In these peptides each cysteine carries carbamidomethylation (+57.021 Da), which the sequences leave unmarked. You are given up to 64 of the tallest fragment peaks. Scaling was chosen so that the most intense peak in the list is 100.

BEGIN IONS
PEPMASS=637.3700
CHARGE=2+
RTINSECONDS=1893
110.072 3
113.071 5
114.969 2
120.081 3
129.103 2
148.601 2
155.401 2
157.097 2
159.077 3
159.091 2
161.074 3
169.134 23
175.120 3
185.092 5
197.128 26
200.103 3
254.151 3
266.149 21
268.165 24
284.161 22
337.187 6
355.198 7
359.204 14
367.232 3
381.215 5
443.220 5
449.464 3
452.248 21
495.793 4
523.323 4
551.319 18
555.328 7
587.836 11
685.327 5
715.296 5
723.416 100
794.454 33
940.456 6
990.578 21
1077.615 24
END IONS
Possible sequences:
  VPSPVAPAPVPSR	99%
Molecular formula: C58H96N16O16
Calculated monoisotopic mass: 1272.7190 Da
Protein match: Jupiter microtubule associated homolog 1 (JPT1, Q9UK76)
Residues: 129-141
Residues the ladder does not order: P7-A8, P9-V10, P11-S12
Matched peaks: 157.10 [internal PS-CO]; 169.13 [a(2)+]; 175.12 [y(1)+]; 185.09 [internal PS]; 197.13 [b(2)+]; 266.15 [b(3)-H2O+]; 268.17 [internal PVA]; 284.16 [b(3)+]; 337.19 [internal APAP]; 355.20 [internal SPVA]; 359.20 [y(3)+]; 381.22 [b(4)+]; 452.25 [internal PSPVA]; 495.79 [y(10)++]; 523.32 [a(6)+]; 551.32 [b(6)+]; 555.33 [y(5)+]; 587.84 [y(12)++]; 723.42 [y(7)+]; 794.45 [y(8)+]; 990.58 [y(10)+]; 1077.62 [y(11)+]

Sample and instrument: The sample originates from Homo sapiens. Fragmentation was carried out by HCD.